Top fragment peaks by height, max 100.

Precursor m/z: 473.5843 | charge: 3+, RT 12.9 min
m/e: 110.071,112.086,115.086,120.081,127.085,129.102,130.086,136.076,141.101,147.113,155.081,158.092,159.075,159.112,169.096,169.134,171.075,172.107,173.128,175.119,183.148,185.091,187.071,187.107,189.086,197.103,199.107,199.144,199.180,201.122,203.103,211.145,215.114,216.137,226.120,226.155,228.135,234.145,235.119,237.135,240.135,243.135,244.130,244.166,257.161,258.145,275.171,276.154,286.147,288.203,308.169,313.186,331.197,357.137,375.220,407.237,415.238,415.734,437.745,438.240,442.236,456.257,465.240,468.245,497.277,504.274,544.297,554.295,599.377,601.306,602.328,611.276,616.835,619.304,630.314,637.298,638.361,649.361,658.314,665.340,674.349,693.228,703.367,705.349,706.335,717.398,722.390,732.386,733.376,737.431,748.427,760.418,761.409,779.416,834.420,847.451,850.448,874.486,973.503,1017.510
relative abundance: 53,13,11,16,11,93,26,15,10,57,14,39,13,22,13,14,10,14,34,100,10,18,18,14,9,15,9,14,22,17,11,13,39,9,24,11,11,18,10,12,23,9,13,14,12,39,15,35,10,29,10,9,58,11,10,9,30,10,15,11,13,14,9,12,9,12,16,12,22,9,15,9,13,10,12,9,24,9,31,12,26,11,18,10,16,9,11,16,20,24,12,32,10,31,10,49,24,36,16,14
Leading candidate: ASGTEVIQLFPEK, fairly confident
Modified residues: none
Elemental formula: C64H103N15O21
Precursor error: -10.0 ppm
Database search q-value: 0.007
Source protein: Apoptosis-inducing factor 1, mitochondrial (AIFM1, A0AAA9SP56)
Observed mass: 1417.731 Da
Assigned peaks: 120.081 imm F; 129.102 y1-H2O; 130.086 y1-NH3; 147.113 y1; 159.075 b2; 187.107 y3++; 258.145 y2-H2O; 276.154 y2; 437.745 y7++; 602.328 y10++; 665.340 y12-H2O++; 674.349 y12++; 761.409 y6; 874.486 y7

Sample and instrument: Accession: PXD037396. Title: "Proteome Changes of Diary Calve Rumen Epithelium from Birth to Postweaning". The sample was prepared from Bos taurus. The sample: strain: Holstein; material: rumen epithelium. The peptides come from proteins digested with trypsin. The measurements used Q Exactive HF as the mass spectrometer and HCD for fragmentation.